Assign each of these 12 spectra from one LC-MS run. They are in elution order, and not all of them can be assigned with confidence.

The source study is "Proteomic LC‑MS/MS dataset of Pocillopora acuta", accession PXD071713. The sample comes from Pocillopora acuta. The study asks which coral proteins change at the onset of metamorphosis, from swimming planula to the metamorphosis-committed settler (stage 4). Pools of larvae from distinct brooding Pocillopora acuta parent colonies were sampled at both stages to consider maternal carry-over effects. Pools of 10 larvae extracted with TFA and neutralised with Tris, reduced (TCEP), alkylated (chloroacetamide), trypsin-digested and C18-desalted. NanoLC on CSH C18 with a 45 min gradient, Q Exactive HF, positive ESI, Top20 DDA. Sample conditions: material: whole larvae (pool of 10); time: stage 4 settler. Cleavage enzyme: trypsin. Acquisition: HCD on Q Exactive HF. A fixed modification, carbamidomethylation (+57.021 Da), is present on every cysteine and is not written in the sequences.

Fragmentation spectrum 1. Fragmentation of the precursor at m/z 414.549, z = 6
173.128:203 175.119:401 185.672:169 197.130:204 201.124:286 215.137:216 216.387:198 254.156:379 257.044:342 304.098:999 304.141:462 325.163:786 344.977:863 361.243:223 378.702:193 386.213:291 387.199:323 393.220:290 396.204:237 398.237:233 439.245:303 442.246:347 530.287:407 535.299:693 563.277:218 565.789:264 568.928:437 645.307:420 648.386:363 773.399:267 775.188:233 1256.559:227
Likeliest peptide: QGRPILICNKGDEEVKDHAFR
Estimated probability: 0.90
Intensity explained: 43%; Precursor neutral mass: 2481.250 Da
Ion assignments: y1 (175.12), b3-NH3 (325.16), y6++ (387.20), y3 (393.22), b4 (439.25), y4 (530.29), b5-NH3 (535.30), y9++ (565.79), y14+++ (568.93), y5 (645.31), b6-NH3 (648.39), y6 (773.40)

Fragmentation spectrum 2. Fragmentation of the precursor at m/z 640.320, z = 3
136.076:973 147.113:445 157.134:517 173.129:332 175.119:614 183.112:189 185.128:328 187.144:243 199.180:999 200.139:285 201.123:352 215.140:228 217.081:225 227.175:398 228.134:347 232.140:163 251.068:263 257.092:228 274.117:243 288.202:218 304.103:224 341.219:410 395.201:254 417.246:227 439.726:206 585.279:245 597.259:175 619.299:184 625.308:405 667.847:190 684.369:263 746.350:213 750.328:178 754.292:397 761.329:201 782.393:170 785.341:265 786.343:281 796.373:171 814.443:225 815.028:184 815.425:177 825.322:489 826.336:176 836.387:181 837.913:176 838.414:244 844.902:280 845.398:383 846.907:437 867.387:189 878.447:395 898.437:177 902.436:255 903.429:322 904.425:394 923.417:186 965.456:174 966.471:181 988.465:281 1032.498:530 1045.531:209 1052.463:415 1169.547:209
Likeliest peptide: ILNVEHDAEDVDLTHAK
Estimated probability: 0.90
Intensity explained: 20%; Precursor neutral mass: 1917.938 Da
Ion assignments: y1 (147.11), a2 (199.18), y2-H2O (200.14), y2-NH3 (201.12), b2 (227.18), b3 (341.22), y6 (684.37), y15++ (846.91), y16++ (903.43)

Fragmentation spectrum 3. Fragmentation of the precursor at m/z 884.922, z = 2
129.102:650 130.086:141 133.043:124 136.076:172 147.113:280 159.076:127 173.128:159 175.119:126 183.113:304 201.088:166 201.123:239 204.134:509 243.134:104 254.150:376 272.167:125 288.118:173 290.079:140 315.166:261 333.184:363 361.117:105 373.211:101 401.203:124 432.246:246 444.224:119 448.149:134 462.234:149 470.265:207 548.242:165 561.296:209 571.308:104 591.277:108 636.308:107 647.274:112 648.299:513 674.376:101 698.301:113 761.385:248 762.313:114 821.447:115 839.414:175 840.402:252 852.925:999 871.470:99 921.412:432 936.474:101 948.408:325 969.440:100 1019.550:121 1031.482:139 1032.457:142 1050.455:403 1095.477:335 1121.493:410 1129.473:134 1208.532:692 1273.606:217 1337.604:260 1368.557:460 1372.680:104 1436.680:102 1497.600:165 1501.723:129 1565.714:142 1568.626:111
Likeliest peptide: M[Oxidation]REVDDSVFIEVEGK
Estimated probability: 0.99
Intensity explained: 38%; Precursor neutral mass: 1767.829 Da
Ion assignments: y1-H2O (129.10), y1-NH3 (130.09), y1 (147.11), y2 (204.13), y3-H2O (315.17), y4 (432.25), b9++ (548.24), b5 (647.27), y6 (674.38), b6 (762.31), y7 (821.45), precursor-CH4SO++ (852.93), b8 (948.41), b9-CH4SO (1031.48), b9 (1095.48), b11-CH4SO (1273.61), b11 (1337.60), b12-CH4SO (1372.68), b12 (1436.68), b13-CH4SO (1501.72), b13 (1565.71)
Probably mixed in: ISAECSAECLGEEWK/2 at m/z 884.88, with b2 (201.12), b4 (401.20), y3 (462.23), y4 (591.28), y5 (648.30), y6 (761.39), y7 (921.41), y8 (1050.46), y9 (1121.49), y10 (1208.53), y11 (1368.56), y12 (1497.60), y13 (1568.63)

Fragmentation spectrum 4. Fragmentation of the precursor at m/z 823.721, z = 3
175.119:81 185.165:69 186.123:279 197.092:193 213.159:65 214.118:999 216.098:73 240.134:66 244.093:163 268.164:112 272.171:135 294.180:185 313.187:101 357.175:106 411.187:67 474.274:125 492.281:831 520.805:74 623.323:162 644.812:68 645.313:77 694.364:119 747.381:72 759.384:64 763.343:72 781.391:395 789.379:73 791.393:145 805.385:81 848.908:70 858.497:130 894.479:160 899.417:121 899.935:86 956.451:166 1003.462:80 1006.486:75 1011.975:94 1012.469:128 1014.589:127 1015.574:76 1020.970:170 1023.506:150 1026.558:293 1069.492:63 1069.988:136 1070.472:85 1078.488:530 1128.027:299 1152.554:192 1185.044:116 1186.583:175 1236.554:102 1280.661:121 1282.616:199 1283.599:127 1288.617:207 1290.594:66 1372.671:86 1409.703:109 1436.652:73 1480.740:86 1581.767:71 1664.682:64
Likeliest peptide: none found
Precursor neutral mass: 2468.141 Da

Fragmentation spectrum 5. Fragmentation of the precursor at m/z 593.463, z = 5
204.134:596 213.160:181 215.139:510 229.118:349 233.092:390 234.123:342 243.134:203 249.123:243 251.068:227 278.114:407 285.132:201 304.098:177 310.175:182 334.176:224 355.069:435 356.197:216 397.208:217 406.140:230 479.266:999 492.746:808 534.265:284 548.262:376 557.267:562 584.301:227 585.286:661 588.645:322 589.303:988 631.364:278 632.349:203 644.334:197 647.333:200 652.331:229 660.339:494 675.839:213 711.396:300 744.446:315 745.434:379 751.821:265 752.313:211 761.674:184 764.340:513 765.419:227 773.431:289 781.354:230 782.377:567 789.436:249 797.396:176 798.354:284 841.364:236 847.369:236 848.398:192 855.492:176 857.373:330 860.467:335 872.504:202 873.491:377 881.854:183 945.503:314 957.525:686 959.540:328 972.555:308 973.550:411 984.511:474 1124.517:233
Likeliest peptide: YNFEQFHFHWGGNDAEGSEHRVDGK
Estimated probability: 0.90
Intensity explained: 20%; Precursor neutral mass: 2962.279 Da
Ion assignments: y2 (204.13), b2 (278.11), y6++ (356.20), y9++ (492.75), y10-H2O++ (548.26), y10++ (557.27), y6 (711.40), y15++ (764.34), y16++ (857.37), b14-NH3++ (881.85)

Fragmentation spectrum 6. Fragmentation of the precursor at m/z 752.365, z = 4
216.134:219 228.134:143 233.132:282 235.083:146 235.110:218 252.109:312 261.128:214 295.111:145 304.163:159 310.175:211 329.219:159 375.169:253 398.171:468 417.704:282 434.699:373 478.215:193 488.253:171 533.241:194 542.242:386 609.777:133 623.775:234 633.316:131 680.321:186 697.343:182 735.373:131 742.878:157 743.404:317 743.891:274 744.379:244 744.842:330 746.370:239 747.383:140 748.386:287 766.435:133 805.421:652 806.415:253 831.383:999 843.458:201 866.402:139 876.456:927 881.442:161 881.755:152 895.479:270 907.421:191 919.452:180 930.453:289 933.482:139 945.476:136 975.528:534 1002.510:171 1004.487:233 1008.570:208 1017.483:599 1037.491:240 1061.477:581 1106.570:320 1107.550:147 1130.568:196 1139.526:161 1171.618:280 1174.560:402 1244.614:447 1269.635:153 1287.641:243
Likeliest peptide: NHIFGQHVANFMTELKEQDEEAYKK
Estimated probability: 0.90
Intensity explained: 13%; Precursor neutral mass: 3005.431 Da
Ion assignments: b2-NH3 (235.08), b2 (252.11), b7++ (417.70), b11++ (633.32), b6-NH3 (680.32), b6 (697.34), y12-H2O++ (746.37), b8 (933.48), b9 (1004.49), y17++ (1037.49), y9 (1139.53)
Probably mixed in: YAYMVAGGPQTFAK/2 at m/z 752.37, with b2 (235.11), b3 (398.17), y8 (805.42), y9 (876.46), y10 (975.53), y11 (1106.57), y12 (1269.64)

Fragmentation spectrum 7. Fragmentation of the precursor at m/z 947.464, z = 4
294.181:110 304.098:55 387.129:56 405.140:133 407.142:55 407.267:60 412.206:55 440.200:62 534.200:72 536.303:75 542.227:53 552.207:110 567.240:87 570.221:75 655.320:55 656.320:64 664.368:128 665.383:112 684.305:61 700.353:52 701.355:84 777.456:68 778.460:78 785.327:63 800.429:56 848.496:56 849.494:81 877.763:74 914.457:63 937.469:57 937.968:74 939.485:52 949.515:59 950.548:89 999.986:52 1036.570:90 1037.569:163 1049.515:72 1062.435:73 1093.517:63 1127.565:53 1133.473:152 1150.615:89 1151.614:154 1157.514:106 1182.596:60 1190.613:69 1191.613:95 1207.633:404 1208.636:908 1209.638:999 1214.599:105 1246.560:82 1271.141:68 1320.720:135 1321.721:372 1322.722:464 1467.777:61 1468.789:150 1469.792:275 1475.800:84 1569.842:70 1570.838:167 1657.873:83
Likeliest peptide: TPGIEDGDYNAIISSGVVTAAYGHIKPPAFYEM[Oxidation]MR
Estimated probability: 0.50
Competing matches: TPGIEDGDYNAIISSGVVTAAYGHIKPPAFYEMM[Oxidation]R (confidence 0.40)
Localization is not certain.
Precursor neutral mass: 3785.827 Da
Ion assignments, assuming the first: b8 (785.33), y17++ (999.99), y18++ (1049.52), b10 (1062.44), y9-CH4SO (1093.52), y20++ (1127.57), b11 (1133.47), y9 (1157.51), y22-CH4SO++ (1182.60), y22++ (1214.60), b12 (1246.56), y23++ (1271.14)

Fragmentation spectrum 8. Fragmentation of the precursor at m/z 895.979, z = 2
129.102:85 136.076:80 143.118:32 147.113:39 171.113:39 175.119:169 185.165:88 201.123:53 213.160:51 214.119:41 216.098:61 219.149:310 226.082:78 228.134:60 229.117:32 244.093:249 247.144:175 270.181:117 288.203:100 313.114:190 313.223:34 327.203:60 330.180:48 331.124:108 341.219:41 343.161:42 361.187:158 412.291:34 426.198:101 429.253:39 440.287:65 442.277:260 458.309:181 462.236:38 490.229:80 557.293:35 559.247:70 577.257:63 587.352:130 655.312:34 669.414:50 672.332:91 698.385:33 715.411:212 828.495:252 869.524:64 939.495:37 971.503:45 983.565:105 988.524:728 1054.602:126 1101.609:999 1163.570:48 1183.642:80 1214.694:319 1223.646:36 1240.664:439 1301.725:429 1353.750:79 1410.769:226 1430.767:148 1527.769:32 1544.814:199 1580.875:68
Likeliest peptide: FVNESILCLQEGILR
Estimated probability: 0.99
Intensity explained: 68%; Precursor neutral mass: 1789.943 Da
Ion assignments: internal GI-CO (143.12), internal GI (171.11), y1 (175.12), internal SI (201.12), internal VN (214.12), internal NE-CO (216.10), a2 (219.15), internal NE-H2O (226.08), internal NE (244.09), b2 (247.14), y2 (288.20), internal NES-H2O (313.11), internal NES (331.12), internal VNE (343.16), b3 (361.19), y4 (458.31), a4 (462.24), b4 (490.23), b5-H2O (559.25), b5 (577.26), y5 (587.35), b6-H2O (672.33), y6-NH3 (698.39), y6 (715.41), y7 (828.50), y8-NH3 (971.50), y8 (988.52), y9 (1101.61), y10 (1214.69), y11 (1301.73), y12 (1430.77), y13 (1544.81)

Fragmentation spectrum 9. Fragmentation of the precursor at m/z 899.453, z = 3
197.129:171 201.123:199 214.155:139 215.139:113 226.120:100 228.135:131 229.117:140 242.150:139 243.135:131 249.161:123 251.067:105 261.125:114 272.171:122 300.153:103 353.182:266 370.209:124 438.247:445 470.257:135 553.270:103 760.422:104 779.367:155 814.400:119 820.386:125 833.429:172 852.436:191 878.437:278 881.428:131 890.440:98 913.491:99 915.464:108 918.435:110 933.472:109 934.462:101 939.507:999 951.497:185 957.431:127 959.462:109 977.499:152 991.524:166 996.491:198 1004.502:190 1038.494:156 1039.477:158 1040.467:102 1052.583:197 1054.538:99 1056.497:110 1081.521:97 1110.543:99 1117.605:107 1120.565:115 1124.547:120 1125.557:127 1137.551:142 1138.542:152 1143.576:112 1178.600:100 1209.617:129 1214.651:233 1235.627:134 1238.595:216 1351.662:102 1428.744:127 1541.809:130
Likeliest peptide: QLQVSDDGNVVLDNFIPYLQPGHK
Estimated probability: 0.90
Intensity explained: 34%; Precursor neutral mass: 2695.337 Da
Ion assignments: a2 (214.16), b2 (242.15), b3-NH3 (353.18), b3 (370.21), y4 (438.25), y8++ (470.26), y8 (939.51), b9 (957.43), b10-H2O (1038.49), b10-NH3 (1039.48), y9 (1052.58), b10 (1056.50), b11-H2O (1137.55), b11-NH3 (1138.54), y13 (1541.81)

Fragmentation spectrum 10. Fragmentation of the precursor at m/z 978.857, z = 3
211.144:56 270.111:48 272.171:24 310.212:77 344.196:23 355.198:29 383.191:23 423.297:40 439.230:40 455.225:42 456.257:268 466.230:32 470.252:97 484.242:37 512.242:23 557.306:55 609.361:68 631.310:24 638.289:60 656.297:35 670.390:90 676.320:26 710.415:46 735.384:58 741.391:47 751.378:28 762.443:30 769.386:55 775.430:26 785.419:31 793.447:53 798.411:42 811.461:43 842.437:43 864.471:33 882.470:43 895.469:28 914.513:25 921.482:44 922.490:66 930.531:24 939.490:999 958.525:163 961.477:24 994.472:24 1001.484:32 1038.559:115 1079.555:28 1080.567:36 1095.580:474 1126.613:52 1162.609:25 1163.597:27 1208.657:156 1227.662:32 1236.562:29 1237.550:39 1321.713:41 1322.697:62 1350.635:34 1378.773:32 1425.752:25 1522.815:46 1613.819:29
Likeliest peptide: unidentified
Precursor neutral mass: 2933.549 Da

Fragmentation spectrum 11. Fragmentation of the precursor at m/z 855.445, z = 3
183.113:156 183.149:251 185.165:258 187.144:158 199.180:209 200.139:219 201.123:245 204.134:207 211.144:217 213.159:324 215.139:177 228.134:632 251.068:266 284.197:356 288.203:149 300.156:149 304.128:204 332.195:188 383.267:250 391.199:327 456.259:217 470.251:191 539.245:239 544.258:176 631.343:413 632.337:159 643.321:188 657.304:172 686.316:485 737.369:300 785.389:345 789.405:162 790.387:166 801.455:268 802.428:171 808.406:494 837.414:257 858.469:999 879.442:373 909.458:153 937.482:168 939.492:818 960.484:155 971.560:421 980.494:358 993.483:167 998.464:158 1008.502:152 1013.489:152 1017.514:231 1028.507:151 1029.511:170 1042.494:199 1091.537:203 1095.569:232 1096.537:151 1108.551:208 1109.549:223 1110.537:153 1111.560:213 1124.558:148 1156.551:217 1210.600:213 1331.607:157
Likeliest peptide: not identified
Precursor neutral mass: 2563.313 Da
Several fragments fit a peptide of similar m/z: LVAVIGDEDTCTGFLLGGIGEINAK/3 at m/z 854.78, with b2 (213.16), b3 (284.20), y3 (332.20), b4 (383.27), y6 (631.34), y9 (858.47), b13 (1331.61)

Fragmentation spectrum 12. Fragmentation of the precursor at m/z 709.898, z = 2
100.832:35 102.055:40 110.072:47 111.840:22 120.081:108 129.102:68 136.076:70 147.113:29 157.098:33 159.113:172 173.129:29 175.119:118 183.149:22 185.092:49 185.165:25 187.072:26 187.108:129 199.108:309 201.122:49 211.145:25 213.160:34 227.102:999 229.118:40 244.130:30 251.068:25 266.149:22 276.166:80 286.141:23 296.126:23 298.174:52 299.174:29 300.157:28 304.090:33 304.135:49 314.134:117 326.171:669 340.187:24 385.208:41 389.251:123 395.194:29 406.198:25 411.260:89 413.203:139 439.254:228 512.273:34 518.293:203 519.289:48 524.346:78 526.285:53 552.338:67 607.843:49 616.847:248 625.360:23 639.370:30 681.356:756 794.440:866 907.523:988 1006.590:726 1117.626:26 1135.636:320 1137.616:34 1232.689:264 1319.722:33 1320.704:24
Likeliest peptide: VSPEVLLYELTR
Estimated probability: 0.99
Intensity explained: 89%; Precursor neutral mass: 1417.781 Da
Ion assignments: imm E (102.06), imm Y (136.08), internal SP-CO (157.10), a2 (159.11), y1 (175.12), internal SP (185.09), internal VL-CO (185.17), b2 (187.11), internal PE-CO (199.11), internal EV-CO (201.12), internal VL (213.16), internal PE (227.10), internal EV (229.12), b3-H2O (266.15), y2 (276.17), internal SPE-H2O (296.13), internal SPE (314.13), internal PEV (326.17), a4 (385.21), y3 (389.25), b4-H2O (395.19), internal LYE (406.20), b4 (413.20), internal PEVL (439.25), b5 (512.27), y4 (518.29), internal PEVLL (552.34), y10-H2O++ (607.84), y10++ (616.85), b6 (625.36), y5 (681.36), y6 (794.44), y7 (907.52), y8 (1006.59), y9-H2O (1117.63), y9 (1135.64), y10 (1232.69), y11 (1319.72)